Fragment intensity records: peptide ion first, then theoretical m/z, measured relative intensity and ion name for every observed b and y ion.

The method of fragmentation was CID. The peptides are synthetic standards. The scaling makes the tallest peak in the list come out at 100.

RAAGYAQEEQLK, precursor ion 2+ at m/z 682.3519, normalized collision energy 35
pic 228.146 / 2 <b2>
pic 260.197 / 16 <y2>
pic 295.656 / 3 <b6++>
pic 299.183 / 3 <b3>
pic 356.204 / 4 <b4>
pic 359.685 / 2 <b7++>
pic 388.255 / 11 <y3>
pic 423.222 / 1 <y7++>
pic 424.206 / 11 <b8++>
pic 488.728 / 17 <b9++>
pic 517.298 / 31 <y4>
pic 519.267 / 33 <b5>
pic 533.264 / 1 <y9++>
pic 552.757 / 11 <b10++>
pic 590.305 / 38 <b6>
pic 604.301 / 1 <y11++>
pic 609.299 / 12 <b11++>
pic 646.341 / 12 <y5>
pic 718.363 / 58 <b7>
pic 774.399 / 6 <y6>
pic 845.436 / 11 <y7>
pic 847.406 / 89 <b8>
pic 976.448 / 82 <b9>
pic 1008.500 / 3 <y8>
pic 1065.521 / 4 <y9>
pic 1104.507 / 100 <b10>
pic 1136.558 / 5 <y10>
pic 1207.595 / 9 <y11>
pic 1217.591 / 72 <b11>

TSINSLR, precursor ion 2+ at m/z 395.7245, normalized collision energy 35
pic 175.119 / 6 <y1>
pic 189.087 / 34 <b2>
pic 288.203 / 5 <y2>
pic 301.685 / 23 <y5++>
pic 302.171 / 23 <b3>
pic 345.201 / 6 <y6++>
pic 375.235 / 16 <y3>
pic 416.214 / 5 <b4>
pic 489.278 / 64 <y4>
pic 503.246 / 1 <b5>
pic 602.362 / 100 <y5>
pic 616.330 / 2 <b6>
pic 689.394 / 8 <y6>

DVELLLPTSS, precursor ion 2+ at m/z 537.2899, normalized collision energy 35
pic 193.082 / 1 <y2>
pic 215.103 / 13 <b2>
pic 294.130 / 1 <y3>
pic 344.145 / 12 <b3>
pic 391.182 / 84 <y4>
pic 457.229 / 31 <b4>
pic 504.266 / 92 <y5>
pic 570.313 / 95 <b5>
pic 617.350 / 18 <y6>
pic 683.397 / 100 <b6>
pic 730.435 / 14 <y7>
pic 780.450 / 2 <b7>
pic 859.477 / 31 <y8>
pic 881.498 / 2 <b8>
pic 958.546 / 1 <y9>
pic 968.530 / 1 <b9>

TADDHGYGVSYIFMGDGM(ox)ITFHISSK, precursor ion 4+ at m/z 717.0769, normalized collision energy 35
pic 234.145 / 1 <y2>
pic 240.134 / 1 <y6+++>
pic 273.817 / 1 <y7+++>
pic 286.164 / 1 <y5++>
pic 288.119 / 1 <b3>
pic 299.117 / 1 <b6++>
pic 311.512 / 1 <y8+++>
pic 321.177 / 1 <y3>
pic 360.523 / 1 <y9+++>
pic 379.530 / 1 <y10+++>
pic 403.146 / 1 <b4>
pic 409.159 / 1 <b8++>
pic 410.222 / 1 <y7++>
pic 434.261 / 1 <y4>
pic 436.880 / 1 <y12+++>
pic 458.693 / 2 <b9++>
pic 480.560 / 2 <y13+++>
pic 502.209 / 2 <b10++>
pic 529.583 / 12 <y14+++>
pic 540.205 / 2 <b5>
pic 540.281 / 2 <y9++>
pic 567.278 / 6 <y15+++>
pic 568.792 / 4 <y10++>
pic 571.320 / 3 <y5>
pic 583.741 / 14 <b11++>
pic 626.306 / 19 <y11++>
pic 640.283 / 22 <b12++>
pic 650.643 / 9 <y17+++>
pic 654.816 / 36 <y12++>
pic 683.666 / 3 <y18+++>
pic 702.673 / 7 <y19+++>
pic 713.817 / 1 <b13++>
pic 720.336 / 2 <y13++>
pic 760.290 / 3 <b7>
pic 776.034 / 1 <y21+++>
pic 779.338 / 10 <b14++>
pic 793.871 / 100 <y14++>
pic 807.848 / 5 <b15++>
pic 811.349 / 1 <b22+++>
pic 819.436 / 7 <y7>
pic 821.721 / 2 <y22+++>
pic 850.413 / 29 <y15++>
pic 865.362 / 2 <b16++>
pic 878.054 / 3 <b24+++>
pic 893.872 / 2 <b17++>
pic 898.405 / 14 <y24+++>
pic 916.380 / 9 <b9>
pic 922.084 / 9 <y25+++>
pic 931.944 / 10 <y16++>
pic 932.520 / 14 <y8>
pic 967.390 / 1 <b18++>
pic 975.460 / 16 <y17++>
pic 1003.412 / 3 <b10>
pic 1053.505 / 2 <y19++>
pic 1074.456 / 1 <b20++>
pic 1136.577 / 1 <y10>
pic 1147.990 / 1 <b21++>
pic 1163.548 / 1 <y21++>
pic 1166.475 / 8 <b11>
pic 1232.077 / 1 <y22++>
pic 1251.604 / 1 <y11>
pic 1273.062 / 1 <b23++>
pic 1279.559 / 3 <b12>
pic 1308.625 / 1 <y12>
pic 1347.104 / 1 <y24++>
pic 1426.627 / 1 <b13>
pic 1614.689 / 1 <b15>

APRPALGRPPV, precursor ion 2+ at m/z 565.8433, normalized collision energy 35
pic 169.097 / 3 <b2>
pic 215.139 / 19 <y2>
pic 247.148 / 1 <b5++>
pic 263.161 / 1 <y5++>
pic 312.192 / 38 <y3>
pic 325.198 / 21 <b3>
pic 332.200 / 3 <b7++>
pic 355.221 / 2 <y7++>
pic 403.748 / 7 <y8++>
pic 410.251 / 62 <b8++>
pic 422.251 / 15 <b4>
pic 468.293 / 6 <y4>
pic 481.798 / 38 <y9++>
pic 493.288 / 20 <b5>
pic 507.304 / 66 <b10++>
pic 525.314 / 14 <y5>
pic 530.325 / 14 <y10++>
pic 606.372 / 8 <b6>
pic 638.398 / 6 <y6>
pic 663.394 / 7 <b7>
pic 709.436 / 2 <y7>
pic 806.488 / 100 <y8>
pic 819.495 / 17 <b8>
pic 916.548 / 1 <b9>
pic 962.589 / 1 <y9>
pic 1013.600 / 2 <b10>